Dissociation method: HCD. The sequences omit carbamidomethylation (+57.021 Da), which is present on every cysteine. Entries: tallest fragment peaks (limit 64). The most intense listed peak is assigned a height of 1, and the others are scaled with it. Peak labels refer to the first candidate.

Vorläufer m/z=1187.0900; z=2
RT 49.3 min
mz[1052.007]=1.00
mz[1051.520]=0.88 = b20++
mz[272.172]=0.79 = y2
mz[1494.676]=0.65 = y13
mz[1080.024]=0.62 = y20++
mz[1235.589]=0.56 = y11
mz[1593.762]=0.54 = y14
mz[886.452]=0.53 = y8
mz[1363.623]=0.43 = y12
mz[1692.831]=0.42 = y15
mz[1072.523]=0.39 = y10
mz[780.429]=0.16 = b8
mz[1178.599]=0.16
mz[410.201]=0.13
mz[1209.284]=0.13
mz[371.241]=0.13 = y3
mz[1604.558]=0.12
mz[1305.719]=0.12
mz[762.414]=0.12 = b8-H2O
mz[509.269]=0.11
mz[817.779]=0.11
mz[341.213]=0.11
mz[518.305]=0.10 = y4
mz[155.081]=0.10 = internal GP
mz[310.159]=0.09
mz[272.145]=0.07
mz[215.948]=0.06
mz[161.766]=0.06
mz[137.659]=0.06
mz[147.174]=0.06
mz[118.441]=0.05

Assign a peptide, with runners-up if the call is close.
TLGPPSQVVMQYADSGSHFVPR - 99%

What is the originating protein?
Ataxin-1 (ATXN1, P54253), residues 282 to 303.